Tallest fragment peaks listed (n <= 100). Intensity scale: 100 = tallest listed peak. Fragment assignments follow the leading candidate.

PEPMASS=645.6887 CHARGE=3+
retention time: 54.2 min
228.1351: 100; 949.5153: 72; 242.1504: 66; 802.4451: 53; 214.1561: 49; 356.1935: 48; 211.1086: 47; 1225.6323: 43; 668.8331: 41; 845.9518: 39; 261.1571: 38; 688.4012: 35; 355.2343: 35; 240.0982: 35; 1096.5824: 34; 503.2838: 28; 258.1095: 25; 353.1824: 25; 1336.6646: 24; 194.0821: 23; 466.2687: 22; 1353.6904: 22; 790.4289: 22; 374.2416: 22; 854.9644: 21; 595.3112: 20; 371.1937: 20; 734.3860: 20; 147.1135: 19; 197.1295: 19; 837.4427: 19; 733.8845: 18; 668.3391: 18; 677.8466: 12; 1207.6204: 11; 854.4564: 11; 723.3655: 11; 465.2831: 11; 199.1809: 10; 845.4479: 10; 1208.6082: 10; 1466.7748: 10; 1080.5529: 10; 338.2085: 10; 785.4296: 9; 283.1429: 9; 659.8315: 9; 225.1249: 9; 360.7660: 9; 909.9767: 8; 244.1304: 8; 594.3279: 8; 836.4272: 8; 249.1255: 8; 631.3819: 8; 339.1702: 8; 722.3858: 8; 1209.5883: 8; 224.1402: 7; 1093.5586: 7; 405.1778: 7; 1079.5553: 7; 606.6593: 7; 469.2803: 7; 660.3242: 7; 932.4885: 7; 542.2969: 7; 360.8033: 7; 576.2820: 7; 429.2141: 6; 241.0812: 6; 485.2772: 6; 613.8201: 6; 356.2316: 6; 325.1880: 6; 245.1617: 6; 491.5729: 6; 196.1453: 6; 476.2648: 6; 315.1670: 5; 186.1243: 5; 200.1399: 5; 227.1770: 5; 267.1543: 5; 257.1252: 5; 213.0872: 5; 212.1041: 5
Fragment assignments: 147.1135 -> y_1+ +K | 261.1571 -> y_2+ +N | 374.2416 -> y_3+ +L | 503.2838 -> y_4+ +E | 631.3819 -> y_5+ +K | 688.4012 -> y_6+ +G | 802.4451 -> y_7+ +N | 949.5153 -> y_8+ +F | 1096.5824 -> y_9+ +F | 1225.6323 -> y_10+ +E | 1353.6904 -> y_11+ +Q | 1466.7748 -> y_12+ +L | 733.8845 -> y_12++ | 790.4289 -> y_13++ +L | 854.4564 -> y_14++ +Q | 228.1351 -> b_2+ +VQ | 356.1935 -> b_3+ +Q | 469.2803 -> b_4+ +L | 244.1304 -> y_2-NH3+ | 356.2316 -> y_3-H2O+ | 485.2772 -> y_4-H2O+ | 785.4296 -> y_7-NH3+ | 932.4885 -> y_8-NH3+ | 1079.5553 -> y_9-NH3+ | 1207.6204 -> y_10-H2O+ | 1208.6082 -> y_10-NH3+ | 1336.6646 -> y_11-NH3+ | 668.3391 -> y_11-H2O++ | 668.8331 -> y_11-NH3++ | 845.4479 -> y_14-H2O++ | 845.9518 -> y_14-NH3++ | 909.9767 -> y_15-NH3++ | 211.1086 -> b_2-NH3+ | 339.1702 -> b_3-NH3+ | 200.1399 -> a_2+ | 186.1243 -> int. GK | 199.1809 -> int. LL-CO | 214.1561 -> int. QL-CO | 227.1770 -> int. LL | 240.0982 -> int. QE-H2O | 242.1504 -> int. QL | 257.1252 -> int. QQ | 258.1095 -> int. QE | 315.1670 -> int. GKE | 353.1824 -> int. LQE-H2O | 355.2343 -> int. QLL | 371.1937 -> int. LQE | 405.1778 -> int. QEF | 429.2141 -> int. NGKE | 734.3860 -> y_12++ 13C | 854.9644 -> y_14++ 13C | 1080.5529 -> y_9-NH3+ 13C
Assignment: VQQLLQEFFNGKELNK (99%)
PTMs: none
Theoretical neutral mass: 1934.0262 Da
Mass error: +9.3 ppm
Intensity explained: 79%
Species: Dictyostelium discoideum
Neutral mass: 1934.044 Da
Stretches of unproven order: V1-Q2

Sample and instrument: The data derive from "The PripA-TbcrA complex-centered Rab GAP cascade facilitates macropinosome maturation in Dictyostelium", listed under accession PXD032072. The specimen is from Dictyostelium discoideum. Protease used: trypsin. The spectra come from Q Exactive, and fragmentation was by HCD.